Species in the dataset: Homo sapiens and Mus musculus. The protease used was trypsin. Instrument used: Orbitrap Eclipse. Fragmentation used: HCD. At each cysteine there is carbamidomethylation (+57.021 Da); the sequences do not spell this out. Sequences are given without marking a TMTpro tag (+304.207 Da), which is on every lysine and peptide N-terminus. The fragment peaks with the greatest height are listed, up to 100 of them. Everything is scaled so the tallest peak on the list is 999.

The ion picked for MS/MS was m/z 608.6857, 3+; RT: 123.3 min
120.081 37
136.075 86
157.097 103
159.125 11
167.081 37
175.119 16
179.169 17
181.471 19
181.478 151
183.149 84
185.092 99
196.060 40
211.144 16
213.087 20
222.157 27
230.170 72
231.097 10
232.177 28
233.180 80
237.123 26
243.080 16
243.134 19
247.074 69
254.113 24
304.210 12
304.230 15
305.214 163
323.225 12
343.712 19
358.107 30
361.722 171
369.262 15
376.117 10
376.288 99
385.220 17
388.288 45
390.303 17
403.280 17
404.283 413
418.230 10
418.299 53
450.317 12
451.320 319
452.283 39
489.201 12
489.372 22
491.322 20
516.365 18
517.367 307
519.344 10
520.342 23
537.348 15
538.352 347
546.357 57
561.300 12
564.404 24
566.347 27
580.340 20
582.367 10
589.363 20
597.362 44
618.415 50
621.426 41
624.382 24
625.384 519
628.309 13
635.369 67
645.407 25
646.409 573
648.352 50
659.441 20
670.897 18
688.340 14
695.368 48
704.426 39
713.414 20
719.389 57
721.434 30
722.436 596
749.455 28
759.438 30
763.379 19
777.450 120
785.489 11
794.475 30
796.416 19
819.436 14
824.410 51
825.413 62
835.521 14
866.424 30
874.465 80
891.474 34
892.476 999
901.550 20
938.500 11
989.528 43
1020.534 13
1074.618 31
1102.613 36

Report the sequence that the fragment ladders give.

Precursor: m/z 608.6857; charge: 3+; neutral mass: 1823.035 Da.

In the y series, reading runs from the C-terminus and begins at water plus a proton (19.018):
y1 451.320: +432.302 = K(+304.21)
y2 538.352: +87.032 = S
y3 625.384: +87.032 = S
y4 722.436: +97.052 = P
y5 835.521: +113.085 = L/I
Mass difference, last y ion to MH+: 988.52 = a gap (residues unknown)

b ladder, read from the N-terminal end, beginning with a proton (1.007):
b1 404.283: +403.276 = V with the terminal +304.21
b2 517.367: +113.084 = L/I
b3 646.409: +129.042 = E
b4 777.450: +131.041 = M
b5 892.476: +115.026 = D
b6 989.528: +97.052 = P
b7 1102.613: +113.085 = L/I

The peptide that matches is VLEMDPLPSSK, with a calculated mass of 1823.036 Da. The masses do not tell L from I, so that choice is not read from the ladders.

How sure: 99%
Annotation:
| m/z | ion |
|---|---|
| 892.476 | b5 |
| 722.436 | y4 |
| 646.409 | b3 |
| 625.384 | y3 |
| 404.283 | b1 |
| 538.352 | y2 |
| 451.320 | y1 |
| 517.367 | b2 |
| 361.722 | y4^2 |
| 305.214 | tag ion |
| 777.450 | b4 |
| 157.097 | internal-PS-28 |
| 376.288 | a1 |
| 185.092 | internal-PS |
| 183.149 | internal-PL-28 |
| 874.465 | b5-18 |
| 247.074 | internal-MD |
| 618.415 | a3 |
| 989.528 | b6 |
| 704.426 | y4-18 |
| 167.081 | internal-PS-18 |
| 1102.613 | b7 |
| 1074.618 | a7 |
| 358.107 | internal-EMD-18 |
| 759.438 | b4-18 |
| 749.455 | a4 |
| 520.342 | y2-18 |
| 489.372 | a2 |
| 213.087 | internal-DP |
| 243.134 | internal-LE |
| 211.144 | internal-PL |
| 835.521 | y5 |
| 489.201 | internal-LEMD |
| 376.117 | internal-EMD |